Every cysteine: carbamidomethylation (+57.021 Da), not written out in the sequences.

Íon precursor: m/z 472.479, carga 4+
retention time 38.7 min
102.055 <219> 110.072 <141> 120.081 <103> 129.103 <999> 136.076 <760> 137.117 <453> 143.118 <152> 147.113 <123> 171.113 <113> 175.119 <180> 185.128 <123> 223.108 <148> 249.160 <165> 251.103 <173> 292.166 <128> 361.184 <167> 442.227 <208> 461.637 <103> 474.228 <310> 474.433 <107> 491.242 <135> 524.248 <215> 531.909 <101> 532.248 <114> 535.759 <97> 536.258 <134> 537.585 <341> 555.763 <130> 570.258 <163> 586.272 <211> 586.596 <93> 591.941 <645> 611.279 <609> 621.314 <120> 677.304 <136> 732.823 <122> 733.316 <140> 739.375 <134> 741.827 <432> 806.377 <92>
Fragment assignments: 175.119: y1; 361.184: y3; 524.248: y4; 611.279: y5; 739.375: y6; 491.242: y8^2+; 555.763: y9^2+; 677.304: y11^2+; 741.827: y12^2+; 537.585: y13^3+; 591.941: y14^3+; 732.823: y12-H2O^2+; 733.316: y12-NH3^2+; 249.160: a2; 223.108: internal SY-CO; 251.103: internal SY; 292.166: internal YK; 102.055: E immonium; 136.076: Y immonium
First choice: LYKENEENQKSYGER
Probability: 0.99
Monoisotopic mass: 1885.8806 Da; Cleavages seen: 11 of 14; Protein: E3 ubiquitin-protein ligase RNF34 (RNF34, Q969K3); Location: 299-313; Order not fixed by the main ion series: N5-E6, N8-Q9, G13-E14

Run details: The analysed material came from Homo sapiens. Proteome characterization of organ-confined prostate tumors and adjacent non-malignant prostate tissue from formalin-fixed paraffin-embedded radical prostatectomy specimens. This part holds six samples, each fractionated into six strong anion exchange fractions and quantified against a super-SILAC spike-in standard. Conditions of this sample: material: prostate tissue, FFPE radical prostatectomy; extract: whole cell protein extract, FASP digest; method: super-SILAC spike-in, SAX fractionation, Q Exactive. Proteins were subjected to digestion with trypsin. Fragmentation by HCD.